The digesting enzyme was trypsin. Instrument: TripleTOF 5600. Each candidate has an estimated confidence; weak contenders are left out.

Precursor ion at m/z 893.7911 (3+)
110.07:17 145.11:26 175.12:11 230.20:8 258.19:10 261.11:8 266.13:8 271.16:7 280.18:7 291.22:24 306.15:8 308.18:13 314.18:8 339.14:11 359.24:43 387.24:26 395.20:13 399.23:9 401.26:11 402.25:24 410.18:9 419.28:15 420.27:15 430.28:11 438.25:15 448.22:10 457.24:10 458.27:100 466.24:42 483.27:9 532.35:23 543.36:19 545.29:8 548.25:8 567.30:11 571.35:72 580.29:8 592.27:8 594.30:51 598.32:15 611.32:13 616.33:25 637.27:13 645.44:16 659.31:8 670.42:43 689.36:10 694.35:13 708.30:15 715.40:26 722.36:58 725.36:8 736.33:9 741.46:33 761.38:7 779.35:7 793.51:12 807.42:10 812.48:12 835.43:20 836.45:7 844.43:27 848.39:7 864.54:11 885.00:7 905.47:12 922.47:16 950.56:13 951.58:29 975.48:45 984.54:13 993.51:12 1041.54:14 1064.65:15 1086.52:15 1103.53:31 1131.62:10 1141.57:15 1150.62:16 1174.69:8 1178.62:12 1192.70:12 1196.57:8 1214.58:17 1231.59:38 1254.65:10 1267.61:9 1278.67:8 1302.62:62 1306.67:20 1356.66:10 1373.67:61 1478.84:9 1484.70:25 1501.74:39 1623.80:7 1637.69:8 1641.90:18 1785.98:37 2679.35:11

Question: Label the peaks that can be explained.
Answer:
- y1 +R, 175.12
- y3 +AL, 359.24
- y5 +AD, 545.29
- y6 +A, 616.33
- y7 +V, 715.40
- y9 +ME, 975.48
- y10 +Q, 1103.53
- y11 +Q, 1231.59
- y12 +A, 1302.62
- y13 +A, 1373.67
- y14 +Q, 1501.74
- b1 +[iTRAQ4plex]-L, 258.19
- b2 +E, 387.24
- b3 +A, 458.27
- b4 +I, 571.35
- b5 +V, 670.42
- b6 +A, 741.46
- b7 +A, 812.48
- b9 +GD, 984.54
- b10 +G, 1041.54
- b11 +H, 1178.62
- b12 +Q, 1306.67
- b13 2+ +A, 689.36
- b23 2+, 1196.57
- y4-NH3, 457.24
- y6-H2O, 598.32
- y10-NH3, 1086.52
- y11-NH3, 1214.58
- y13-NH3, 1356.66
- y14-NH3, 1484.70
- b16-NH3 2+, 844.43
- a1, 230.20
- a3, 430.28
- a4, 543.36
- a11, 1150.62
- p, 2679.35

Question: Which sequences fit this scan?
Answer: [iTRAQ4plex]-LEAIVAAGDGHQAAQQMEVAADALR
Chance of being right: 0.99
Lower-ranked matches: none in contention

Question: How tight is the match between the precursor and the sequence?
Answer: Computed m/z 893.7929, giving -2.0 ppm error.

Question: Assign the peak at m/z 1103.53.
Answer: m/z 1103.53 represents y10, namely the last 10 residues (QMEVAADALR), charge 1+.

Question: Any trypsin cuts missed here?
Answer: None present.